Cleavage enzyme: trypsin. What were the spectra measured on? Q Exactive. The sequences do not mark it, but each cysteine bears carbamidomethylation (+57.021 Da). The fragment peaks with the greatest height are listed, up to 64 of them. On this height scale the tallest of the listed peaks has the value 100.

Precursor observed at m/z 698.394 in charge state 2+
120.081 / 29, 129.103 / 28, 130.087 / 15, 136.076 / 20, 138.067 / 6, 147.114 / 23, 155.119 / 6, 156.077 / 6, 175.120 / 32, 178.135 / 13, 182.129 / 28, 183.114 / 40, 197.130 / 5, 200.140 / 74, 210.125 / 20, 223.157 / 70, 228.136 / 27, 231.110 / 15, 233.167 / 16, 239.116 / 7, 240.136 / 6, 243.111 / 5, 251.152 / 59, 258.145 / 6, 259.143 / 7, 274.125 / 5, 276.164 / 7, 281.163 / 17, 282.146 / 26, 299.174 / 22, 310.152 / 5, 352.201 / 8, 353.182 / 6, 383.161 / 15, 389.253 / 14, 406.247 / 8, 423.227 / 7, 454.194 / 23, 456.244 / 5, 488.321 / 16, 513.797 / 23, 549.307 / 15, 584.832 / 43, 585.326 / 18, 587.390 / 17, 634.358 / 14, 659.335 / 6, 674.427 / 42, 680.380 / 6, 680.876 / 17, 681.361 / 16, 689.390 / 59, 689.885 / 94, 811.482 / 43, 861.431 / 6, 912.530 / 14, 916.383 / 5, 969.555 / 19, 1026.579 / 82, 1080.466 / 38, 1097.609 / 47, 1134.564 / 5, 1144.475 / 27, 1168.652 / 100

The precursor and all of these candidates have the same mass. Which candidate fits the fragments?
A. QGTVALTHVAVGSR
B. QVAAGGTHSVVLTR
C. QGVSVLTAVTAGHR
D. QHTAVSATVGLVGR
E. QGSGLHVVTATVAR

QVAAGGTHSVVLTR (B).

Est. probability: 99%
Fragment annotation:
| m/z | ion |
|---|---|
| 175.120 | y_1 |
| 200.140 | a_2 |
| 210.125 | b_2-H2O |
| 228.136 | b_2 |
| 239.116 | int(TH) |
| 259.143 | y_2-NH3 |
| 276.164 | y_2 |
| 281.163 | b_3-H2O |
| 282.146 | b_3-NH3 |
| 299.174 | b_3 |
| 352.201 | b_4-H2O |
| 353.182 | b_4-NH3 |
| 389.253 | y_3 |
| 406.247 | y_7++ |
| 488.321 | y_4 |
| 513.797 | y_10++ |
| 549.307 | y_11++ |
| 584.832 | y_12++ |
| 587.390 | y_5 |
| 634.358 | y_13++ |
| 674.427 | y_6 |
| 689.390 | precursor-H2O++ |
| 689.885 | precursor-NH3++ |
| 811.482 | y_7 |
| 912.530 | y_8 |
| 969.555 | y_9 |
| 1026.579 | y_10 |
| 1097.609 | y_11 |
| 1168.652 | y_12 |